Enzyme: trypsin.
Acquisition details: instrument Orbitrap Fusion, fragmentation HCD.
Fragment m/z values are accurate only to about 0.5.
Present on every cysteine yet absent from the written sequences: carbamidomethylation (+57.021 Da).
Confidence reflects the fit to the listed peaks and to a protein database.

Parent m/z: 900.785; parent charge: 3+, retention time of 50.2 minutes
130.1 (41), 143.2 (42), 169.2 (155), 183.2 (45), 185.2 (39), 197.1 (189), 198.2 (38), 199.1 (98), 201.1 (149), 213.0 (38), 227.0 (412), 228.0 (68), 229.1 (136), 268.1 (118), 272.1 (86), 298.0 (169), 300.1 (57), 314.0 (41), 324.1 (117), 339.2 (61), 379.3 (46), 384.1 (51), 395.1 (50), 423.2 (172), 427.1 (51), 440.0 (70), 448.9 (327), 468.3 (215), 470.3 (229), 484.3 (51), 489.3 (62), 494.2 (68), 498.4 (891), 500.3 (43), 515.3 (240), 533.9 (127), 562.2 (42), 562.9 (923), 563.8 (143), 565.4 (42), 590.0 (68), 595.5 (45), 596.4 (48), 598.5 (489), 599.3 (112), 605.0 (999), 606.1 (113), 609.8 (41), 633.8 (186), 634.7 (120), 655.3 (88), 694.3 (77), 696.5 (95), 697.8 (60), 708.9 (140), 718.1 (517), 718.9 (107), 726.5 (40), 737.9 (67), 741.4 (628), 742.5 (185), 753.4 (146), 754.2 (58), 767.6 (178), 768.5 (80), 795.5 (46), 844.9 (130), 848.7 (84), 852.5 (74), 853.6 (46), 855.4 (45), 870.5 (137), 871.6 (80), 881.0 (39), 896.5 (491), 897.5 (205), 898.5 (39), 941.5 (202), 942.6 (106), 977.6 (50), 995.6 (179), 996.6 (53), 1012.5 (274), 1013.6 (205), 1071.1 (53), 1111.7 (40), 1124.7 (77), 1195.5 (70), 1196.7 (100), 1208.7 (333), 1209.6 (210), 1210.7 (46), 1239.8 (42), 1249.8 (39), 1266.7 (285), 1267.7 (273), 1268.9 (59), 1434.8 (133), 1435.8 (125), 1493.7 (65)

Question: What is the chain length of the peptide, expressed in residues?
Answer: 26 residues.

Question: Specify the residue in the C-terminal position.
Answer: Lysine (K).

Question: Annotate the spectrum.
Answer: y1-NH3 at 130.1, b8(2+) at 448.9, b4 at 470.3, b9(2+) at 498.4, y5 at 515.3, b10(2+) at 562.9, b11(2+) at 598.5, y12(2+) at 605.0, b12(2+) at 633.8, b6 at 696.5, y14-H2O(2+) at 708.9, y14(2+) at 718.1, b14-H2O(2+) at 737.9, y7 at 741.4, y7 13C at 742.5, y15(2+) at 753.4, b7 at 767.6, b7 13C at 768.5, b15(2+) at 795.5, y8-H2O at 852.5, y8 at 870.5, y8 13C at 871.6, b8 at 896.5, b8 13C at 897.5, y9 at 941.5, y9 13C at 942.6, b9-H2O at 977.6, b9 at 995.6, b9 13C at 996.6, y10 at 1012.5, y10 13C at 1013.6, y11 at 1111.7, b10 at 1124.7, b11 at 1195.5, y12 at 1208.7, y12 13C at 1209.6, b12 at 1266.7, b12 13C at 1267.7, y14 at 1434.8, y14 13C at 1435.8

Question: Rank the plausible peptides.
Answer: RIAEPEAEVEAAPEPVAAEPEPAAEK - confident

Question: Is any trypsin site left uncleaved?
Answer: Uncut after R1; total 1.